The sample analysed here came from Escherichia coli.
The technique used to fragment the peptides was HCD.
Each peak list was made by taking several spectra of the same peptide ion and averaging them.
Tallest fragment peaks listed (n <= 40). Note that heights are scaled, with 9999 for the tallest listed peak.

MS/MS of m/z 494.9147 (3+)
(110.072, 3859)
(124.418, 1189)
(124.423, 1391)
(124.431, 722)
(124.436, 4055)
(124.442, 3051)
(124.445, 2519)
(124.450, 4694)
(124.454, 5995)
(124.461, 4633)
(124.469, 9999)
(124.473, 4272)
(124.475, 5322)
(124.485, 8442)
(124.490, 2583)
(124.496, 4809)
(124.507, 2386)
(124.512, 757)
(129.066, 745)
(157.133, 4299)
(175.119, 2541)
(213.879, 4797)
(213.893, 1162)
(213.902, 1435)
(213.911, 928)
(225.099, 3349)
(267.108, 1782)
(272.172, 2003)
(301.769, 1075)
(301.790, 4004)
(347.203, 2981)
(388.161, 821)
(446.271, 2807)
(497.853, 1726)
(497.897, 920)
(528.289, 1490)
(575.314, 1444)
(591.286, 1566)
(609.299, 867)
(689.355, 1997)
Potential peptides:
#1 HEVATAGQNEVATR 0.99
Modified residues: none
Theoretical neutral mass: 1481.7223 Da
Matched intensity: 17%
Bonds covered: 7 of 13
Identified fragments: 175.119 y1, 347.203 y3, 446.271 y4, 575.314 y5, 689.355 y6, 267.108 b2, 609.299 b6, 591.286 b6-H2O, 110.072 immonium H